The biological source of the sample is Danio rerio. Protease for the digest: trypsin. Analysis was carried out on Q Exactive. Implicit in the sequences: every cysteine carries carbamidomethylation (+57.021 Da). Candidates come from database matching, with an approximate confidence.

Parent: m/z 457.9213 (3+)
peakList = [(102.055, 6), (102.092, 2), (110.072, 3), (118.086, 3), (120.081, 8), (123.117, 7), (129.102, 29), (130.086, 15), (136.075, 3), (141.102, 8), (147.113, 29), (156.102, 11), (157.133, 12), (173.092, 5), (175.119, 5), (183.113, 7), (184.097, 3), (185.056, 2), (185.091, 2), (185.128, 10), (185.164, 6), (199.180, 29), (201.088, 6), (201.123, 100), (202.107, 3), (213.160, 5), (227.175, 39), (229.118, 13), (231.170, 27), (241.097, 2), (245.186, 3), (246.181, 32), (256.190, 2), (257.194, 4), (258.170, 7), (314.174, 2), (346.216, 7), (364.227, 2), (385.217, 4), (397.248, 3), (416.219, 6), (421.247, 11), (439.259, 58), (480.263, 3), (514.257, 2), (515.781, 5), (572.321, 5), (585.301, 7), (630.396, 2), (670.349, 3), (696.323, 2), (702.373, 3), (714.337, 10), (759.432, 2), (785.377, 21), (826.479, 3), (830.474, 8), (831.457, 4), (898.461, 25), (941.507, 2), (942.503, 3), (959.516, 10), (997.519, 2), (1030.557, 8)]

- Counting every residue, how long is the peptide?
  Residue count: 12.

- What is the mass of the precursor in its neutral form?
  1370.742 Da; that is (m/z − 1.00728) times 3.

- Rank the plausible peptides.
  DILAEAERLDVK (prob. 99%)

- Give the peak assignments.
  - 102.06: imm(E)
- 129.10: y1-H2O
- 130.09: y1-NH3
- 147.11: y1
- 201.12: a2
- 229.12: b2
- 246.18: y2
- 314.17: int(LAE)
- 385.22: int(RLD)
- 480.26: y8++
- 515.78: y9++
- 572.32: y10++
- 630.40: y5
- 759.43: y6
- 830.47: y7
- 898.46: b8
- 941.51: y8-H2O
- 959.52: y8
- 1030.56: y9

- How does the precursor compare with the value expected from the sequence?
  That is an error of +1.1 ppm, since the calculated m/z is 457.9208.